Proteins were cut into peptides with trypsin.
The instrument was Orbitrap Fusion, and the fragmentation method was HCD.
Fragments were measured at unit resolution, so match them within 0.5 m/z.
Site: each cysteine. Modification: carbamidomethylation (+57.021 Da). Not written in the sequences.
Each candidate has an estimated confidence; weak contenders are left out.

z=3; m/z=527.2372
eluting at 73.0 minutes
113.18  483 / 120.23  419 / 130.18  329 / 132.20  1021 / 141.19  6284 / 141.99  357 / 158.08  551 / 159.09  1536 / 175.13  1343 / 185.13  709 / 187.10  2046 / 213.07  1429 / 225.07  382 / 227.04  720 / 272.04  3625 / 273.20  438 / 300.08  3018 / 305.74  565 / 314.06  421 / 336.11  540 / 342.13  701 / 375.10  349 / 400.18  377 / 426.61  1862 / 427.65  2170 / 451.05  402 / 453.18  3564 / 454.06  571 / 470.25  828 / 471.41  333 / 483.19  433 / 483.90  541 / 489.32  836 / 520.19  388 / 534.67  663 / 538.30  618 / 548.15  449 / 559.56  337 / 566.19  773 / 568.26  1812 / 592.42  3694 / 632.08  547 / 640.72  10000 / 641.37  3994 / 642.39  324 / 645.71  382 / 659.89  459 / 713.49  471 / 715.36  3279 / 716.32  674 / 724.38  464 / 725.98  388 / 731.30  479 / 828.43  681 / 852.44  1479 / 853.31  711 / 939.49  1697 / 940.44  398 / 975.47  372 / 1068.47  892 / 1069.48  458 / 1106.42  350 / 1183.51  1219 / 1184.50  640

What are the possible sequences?
LWPDESHFDFMR - confident

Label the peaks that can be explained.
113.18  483 unknown / 120.23  419 imm F / 130.18  329 unknown / 132.20  1021 unknown / 141.19  6284 unknown / 141.99  357 unknown / 158.08  551 y1-NH3 / 159.09  1536 imm W / 175.13  1343 y1 / 185.13  709 unknown / 187.10  2046 unknown / 213.07  1429 unknown / 225.07  382 unknown / 227.04  720 unknown / 272.04  3625 unknown / 273.20  438 unknown / 300.08  3018 b2 / 305.74  565 unknown / 314.06  421 unknown / 336.11  540 unknown / 342.13  701 unknown / 375.10  349 unknown / 400.18  377 unknown / 426.61  1862 y6++ / 427.65  2170 y10+++ / 451.05  402 unknown / 453.18  3564 y3 / 454.06  571 y3 isotope / 470.25  828 y7++ / 471.41  333 unknown / 483.19  433 unknown / 483.90  541 unknown / 489.32  836 unknown / 520.19  388 unknown / 534.67  663 y8++ / 538.30  618 unknown / 548.15  449 unknown / 559.56  337 unknown / 566.19  773 unknown / 568.26  1812 y4 / 592.42  3694 y9++ / 632.08  547 unknown / 640.72  10000 y10++ / 641.37  3994 unknown / 642.39  324 unknown / 645.71  382 unknown / 659.89  459 unknown / 713.49  471 unknown / 715.36  3279 y5 / 716.32  674 y5 isotope / 724.38  464 unknown / 725.98  388 unknown / 731.30  479 unknown / 828.43  681 unknown / 852.44  1479 y6 / 853.31  711 y6 isotope / 939.49  1697 y7 / 940.44  398 y7 isotope / 975.47  372 unknown / 1068.47  892 y8 / 1069.48  458 y8 isotope / 1106.42  350 unknown / 1183.51  1219 y9 / 1184.50  640 y9 isotope